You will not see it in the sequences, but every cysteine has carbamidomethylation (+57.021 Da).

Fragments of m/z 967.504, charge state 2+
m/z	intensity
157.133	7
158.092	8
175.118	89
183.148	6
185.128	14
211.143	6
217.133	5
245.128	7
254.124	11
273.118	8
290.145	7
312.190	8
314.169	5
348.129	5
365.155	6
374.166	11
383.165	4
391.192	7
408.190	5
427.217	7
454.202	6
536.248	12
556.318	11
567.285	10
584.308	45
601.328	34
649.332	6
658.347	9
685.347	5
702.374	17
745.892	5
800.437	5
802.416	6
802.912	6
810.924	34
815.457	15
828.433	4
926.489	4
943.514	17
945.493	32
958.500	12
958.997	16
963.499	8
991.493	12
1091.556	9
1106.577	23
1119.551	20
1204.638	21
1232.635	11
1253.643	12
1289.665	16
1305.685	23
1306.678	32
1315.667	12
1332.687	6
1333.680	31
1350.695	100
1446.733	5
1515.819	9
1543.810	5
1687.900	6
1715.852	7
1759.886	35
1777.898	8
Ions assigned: 157.133 a2 | 158.092 y1-NH3 | 175.118 y1 | 183.148 internal PL-CO | 185.128 b2 | 211.143 internal PL | 217.133 internal PF-CO | 245.128 internal PF | 273.118 y2-NH3 | 290.145 y2 | 312.190 internal ITP | 314.169 b3 | 374.166 y3-NH3 | 391.192 y3 | 408.190 internal PFY | 427.217 internal PLTD | 536.248 internal PFYQ | 556.318 a5 | 567.285 b5-NH3 | 584.308 b5 | 601.328 y5 | 649.332 internal PFYQI | 685.347 y6-NH3 | 702.374 y6 | 800.437 a7 | 802.416 y13-NH3 2+ | 802.912 y13-NH3 2+ isotope | 810.924 y13 2+ | 815.457 y7 | 828.433 b7 | 926.489 y8-NH3 | 943.514 y8 | 958.500 precursor-H2O 2+ | 958.997 precursor-NH3 2+ | 963.499 a8 | 991.493 b8 | 1091.556 a9 | 1106.577 y9 | 1119.551 b9 | 1204.638 a10 | 1232.635 b10 | 1253.643 y10 | 1305.685 a11 | 1306.678 a11 isotope | 1315.667 b11-H2O | 1332.687 y11-H2O | 1333.680 b11 | 1350.695 y11 | 1515.819 a13 | 1543.810 b13 | 1759.886 b15
Candidate: IAENRPFYQITPLTDR (confidence 99%)
Modified residues: none | Calculated mass: 1933.0058 Da | Bonds covered: 12 of 15 | Order not shown by the fragments: I1-A2, N4-R5, P12-L13

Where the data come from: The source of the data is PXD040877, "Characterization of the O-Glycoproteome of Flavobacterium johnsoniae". Sample organism: Flavobacterium johnsoniae UW101. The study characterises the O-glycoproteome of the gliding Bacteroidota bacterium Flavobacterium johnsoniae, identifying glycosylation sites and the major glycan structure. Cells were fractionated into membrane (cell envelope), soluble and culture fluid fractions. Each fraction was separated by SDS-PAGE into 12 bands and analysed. Recorded for this sample: strain: UW101; material: soluble fraction; extract: SDS-PAGE gel bands, trypsin digest. Enzyme: trypsin. The data come from Orbitrap Fusion Lumos.